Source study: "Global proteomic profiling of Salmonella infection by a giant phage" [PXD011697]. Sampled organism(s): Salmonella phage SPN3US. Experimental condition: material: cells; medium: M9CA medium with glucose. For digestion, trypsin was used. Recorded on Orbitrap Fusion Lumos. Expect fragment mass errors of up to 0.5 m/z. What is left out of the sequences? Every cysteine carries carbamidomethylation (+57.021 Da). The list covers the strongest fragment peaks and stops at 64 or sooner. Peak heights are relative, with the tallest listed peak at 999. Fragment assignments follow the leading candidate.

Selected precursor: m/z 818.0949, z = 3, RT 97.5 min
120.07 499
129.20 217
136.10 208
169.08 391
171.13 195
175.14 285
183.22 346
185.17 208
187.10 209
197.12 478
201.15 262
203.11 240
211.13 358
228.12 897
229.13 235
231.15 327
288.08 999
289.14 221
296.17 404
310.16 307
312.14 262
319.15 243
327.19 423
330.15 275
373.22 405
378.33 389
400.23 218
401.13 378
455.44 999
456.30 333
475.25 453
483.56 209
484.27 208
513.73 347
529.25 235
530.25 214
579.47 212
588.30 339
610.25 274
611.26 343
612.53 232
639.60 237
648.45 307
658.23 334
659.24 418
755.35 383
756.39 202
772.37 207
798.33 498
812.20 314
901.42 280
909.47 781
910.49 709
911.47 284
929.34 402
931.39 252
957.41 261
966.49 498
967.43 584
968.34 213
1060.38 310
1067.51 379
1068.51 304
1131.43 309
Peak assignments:
120.07: imm(F)
175.14: y1
201.15: y3^2 or b4^2
203.11: a2
231.15: b2
288.08: y2 or b3
330.15: y5^2
378.33: y6^2
401.13: b4 or y3
530.25: y4
579.47: b11^2
611.26: b6
648.45: y12^2
658.23: y5
755.35: y6
756.39: y6 13C
772.37: b15^2
909.47: y8
966.49: y9
1067.51: y10
1068.51: y10 13C
Assignment: VMGLPIVQGDFPMTGPGPQELIR
Reliability: high
Calculated monoisotopic mass: 2451.2654 Da | Precursor mass error: -1.0 ppm | Share of listed intensity explained: 34% | Cleavages seen: 10 of 22 | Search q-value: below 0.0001 | Source protein: Putative virion structural protein 19 (SPN3US_0153, G5DEP6) | Neutral mass: 2451.263 Da | Order not fixed by the main ion series: V1-M2, G3-I6, V7-F11, P12-M13, P16-G17, E20-I22